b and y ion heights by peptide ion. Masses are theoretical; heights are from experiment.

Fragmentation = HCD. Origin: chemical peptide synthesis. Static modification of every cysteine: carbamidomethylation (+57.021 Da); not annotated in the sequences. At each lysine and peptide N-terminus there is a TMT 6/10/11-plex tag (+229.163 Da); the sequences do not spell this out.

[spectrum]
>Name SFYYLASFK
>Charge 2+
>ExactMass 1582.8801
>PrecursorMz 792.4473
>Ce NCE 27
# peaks
317.2022,52 (b1)
376.2757,60 (y1)
464.2707,53 (b2)
523.3442,36 (y2)
610.3762,81 (y3)
627.3340,67 (b3)
681.4133,100 (y4)
790.3973,84 (b4)
794.4974,73 (y5)
903.4814,67 (b5)
957.5607,55 (y6)
974.5185,50 (b6)
1061.5505,16 (b7)
1120.6240,22 (y7)
1208.6189,9 (b8)
1267.6924,25 (y8)

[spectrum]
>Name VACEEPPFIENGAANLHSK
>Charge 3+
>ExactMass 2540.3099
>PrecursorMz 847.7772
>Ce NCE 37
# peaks
300.6870,10 (y3^2)
329.2386,17 (b1)
357.2290,1 (y4^2)
376.2757,36 (y1)
400.2757,22 (b2)
414.2505,1 (y5^2)
449.7690,2 (y6^2)
463.3078,45 (y2)
485.2876,2 (y7^2)
513.7983,2 (y8^2)
560.3064,15 (b3)
570.8198,1 (y9^2)
600.3667,37 (y3)
689.3490,28 (b4)
691.8831,1 (y11^2)
713.4507,9 (y4)
818.3916,100 (b5)
827.4937,13 (y5)
862.4701,6 (y14^2)
898.5308,10 (y6)
915.4443,11 (b6)
969.5679,3 (y7)
1012.4971,2 (b7)
1026.5894,7 (y8)
1140.6323,5 (y9)
1159.5656,16 (b8)
1269.6749,4 (y10)
1272.6495,4 (b9)
1382.7589,2 (y11)
1401.6921,3 (b10)
1515.7351,1 (b11)

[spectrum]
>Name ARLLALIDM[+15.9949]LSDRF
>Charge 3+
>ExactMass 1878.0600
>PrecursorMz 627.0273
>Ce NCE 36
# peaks
166.0863,8 (y1)
229.1579,11 (b2^2)
285.6999,3 (b3^2)
322.1874,42 (y2)
342.2419,6 (b4^2)
377.7605,15 (b5^2)
434.3025,31 (b6^2)
437.2143,6 (y3)
490.8445,18 (b7^2)
524.2463,19 (y4)
548.3580,100 (b8^2)
621.8757,9 (b9^2)
637.3304,12 (y5)
678.4177,4 (b10^2)
683.4766,3 (b4)
754.5137,7 (b5)
779.4472,6 (b12^2)
784.3658,9 (y6)
867.5977,16 (b6)
899.3928,5 (y7)
1095.7087,3 (b8)

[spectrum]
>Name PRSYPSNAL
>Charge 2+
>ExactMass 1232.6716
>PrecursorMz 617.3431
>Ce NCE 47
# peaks
132.1019,100 (y1)
203.1390,37 (y2)
367.2133,67 (b4^2)
415.7397,67 (b5^2)
459.2558,79 (b6^2)
483.3241,28 (b2)
501.2667,33 (y5)
516.2772,88 (b7^2)
570.3561,35 (b3)
733.4194,53 (b4)
917.5042,49 (b6)
1031.5471,42 (b7)

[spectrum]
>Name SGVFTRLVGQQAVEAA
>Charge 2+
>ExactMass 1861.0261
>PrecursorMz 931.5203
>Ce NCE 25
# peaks
161.0921,1 (y2)
290.1347,3 (y3)
317.2022,3 (b1)
374.2237,1 (b2)
389.2031,2 (y4)
473.2921,6 (b3)
545.3345,1 (b8^2)
588.2988,2 (y6)
620.3605,2 (b4)
637.8746,3 (b10^2)
701.9039,9 (b11^2)
721.4082,1 (b5)
737.4224,24 (b12^2)
773.3788,2 (y8)
786.9566,65 (b13^2)
851.4779,100 (b14^2)
872.4472,1 (y9)
877.5093,2 (b6)
886.9965,83 (b15^2)
990.5934,2 (b7)
1089.6617,8 (b8)
1242.6801,1 (y12)
1389.7485,2 (y13)
1402.8004,2 (b11)
1473.8375,2 (b12)
1545.8384,1 (y15)
1572.9059,2 (b13)

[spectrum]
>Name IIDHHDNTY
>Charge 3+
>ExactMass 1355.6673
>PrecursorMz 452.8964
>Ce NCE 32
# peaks
182.0812,46 (y1)
283.1288,6 (y2)
343.2543,24 (b1)
354.7157,4 (b4^2)
423.2452,18 (b5^2)
456.3383,10 (b2)
480.7587,69 (b6^2)
537.7802,59 (b7^2)
571.3653,100 (b3)
588.3040,8 (b8^2)
708.4242,67 (b4)
845.4831,3 (b5)